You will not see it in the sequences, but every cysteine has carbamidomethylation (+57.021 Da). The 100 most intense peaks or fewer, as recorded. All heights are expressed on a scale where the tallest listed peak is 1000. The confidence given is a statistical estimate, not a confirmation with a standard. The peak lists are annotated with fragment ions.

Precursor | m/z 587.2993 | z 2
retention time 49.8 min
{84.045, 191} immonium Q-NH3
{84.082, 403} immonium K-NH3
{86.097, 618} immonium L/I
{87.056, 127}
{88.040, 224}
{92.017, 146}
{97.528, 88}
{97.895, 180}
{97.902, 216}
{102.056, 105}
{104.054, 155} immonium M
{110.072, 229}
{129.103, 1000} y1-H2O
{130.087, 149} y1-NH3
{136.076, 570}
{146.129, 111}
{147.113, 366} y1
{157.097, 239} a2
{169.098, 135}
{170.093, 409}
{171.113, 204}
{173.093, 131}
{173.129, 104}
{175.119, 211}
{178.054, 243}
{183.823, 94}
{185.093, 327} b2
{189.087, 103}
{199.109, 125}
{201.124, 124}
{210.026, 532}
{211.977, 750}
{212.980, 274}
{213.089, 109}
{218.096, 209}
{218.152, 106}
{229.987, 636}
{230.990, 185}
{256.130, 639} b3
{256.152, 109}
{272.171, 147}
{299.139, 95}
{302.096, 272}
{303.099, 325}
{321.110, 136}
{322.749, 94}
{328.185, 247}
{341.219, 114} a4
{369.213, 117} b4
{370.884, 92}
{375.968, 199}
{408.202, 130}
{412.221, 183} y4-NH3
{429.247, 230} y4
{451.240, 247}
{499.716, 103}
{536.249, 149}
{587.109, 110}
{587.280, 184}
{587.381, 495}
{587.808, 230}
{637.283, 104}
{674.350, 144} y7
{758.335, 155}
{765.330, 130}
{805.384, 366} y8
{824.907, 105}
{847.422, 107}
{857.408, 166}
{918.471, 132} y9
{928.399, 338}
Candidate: SPAIMSASPGQK - very strong
Modified residues: none; Molecular formula: C49H84N14O17S; Calculated mass: 1172.5860 Da; Mass error: -1.6 ppm; Share of listed intensity explained: 33%; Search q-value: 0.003; Termini: one end was not made by the enzyme; Stretches of unproven order: S1-P2, S6-S8, P9-Q11

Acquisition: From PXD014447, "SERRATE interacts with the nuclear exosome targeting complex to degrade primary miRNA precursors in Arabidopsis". The material is from Arabidopsis thaliana. Peptides were produced with trypsin as the protease. Analysis was carried out on Q Exactive.